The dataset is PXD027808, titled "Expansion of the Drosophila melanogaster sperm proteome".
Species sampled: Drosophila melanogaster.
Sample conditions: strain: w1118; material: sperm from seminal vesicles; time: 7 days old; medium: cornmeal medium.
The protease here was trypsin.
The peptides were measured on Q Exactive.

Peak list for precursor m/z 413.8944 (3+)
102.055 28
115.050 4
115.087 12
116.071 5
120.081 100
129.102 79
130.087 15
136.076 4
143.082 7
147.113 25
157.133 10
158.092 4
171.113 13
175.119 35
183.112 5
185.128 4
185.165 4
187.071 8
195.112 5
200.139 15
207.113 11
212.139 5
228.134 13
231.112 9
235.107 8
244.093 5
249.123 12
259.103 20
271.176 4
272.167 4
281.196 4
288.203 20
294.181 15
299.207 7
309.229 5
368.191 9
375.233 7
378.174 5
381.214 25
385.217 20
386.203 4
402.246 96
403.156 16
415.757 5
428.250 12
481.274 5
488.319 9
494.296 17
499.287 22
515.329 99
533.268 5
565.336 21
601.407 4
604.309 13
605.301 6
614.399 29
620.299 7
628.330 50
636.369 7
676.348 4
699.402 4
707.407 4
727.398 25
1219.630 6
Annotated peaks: 147.113: y1, 294.181: y2, 381.214: y3, 494.296: y4, 565.336: y5, 636.369: y6, 707.407: y7, 533.268: b5, 604.309: b6, 129.102: y1-H2O, 130.087: y1-NH3, 386.203: int. KDAA, 120.081: immonium F
Matches:
1) FKDAAAAALSFK, 99%
Mods: none
Monoisotopic mass: 1238.6659 Da
Intensity explained: 31%
Protein: Enoyl-[acyl-carrier-protein] reductase, mitochondrial (Mecr, Q9V6U9)
Location: 333-344
Neutral mass: 1238.661 Da
Residues the ladder does not order: F1-A5
Looks chimeric with: KGIEAEVINLR (3+, m/z 414.58): 175.119: y1, 288.203: y2, 299.207: b3, 402.246: y3, 428.250: b4, 499.287: b5, 515.329: y4, 614.399: y5, 628.330: b6, 727.398: b7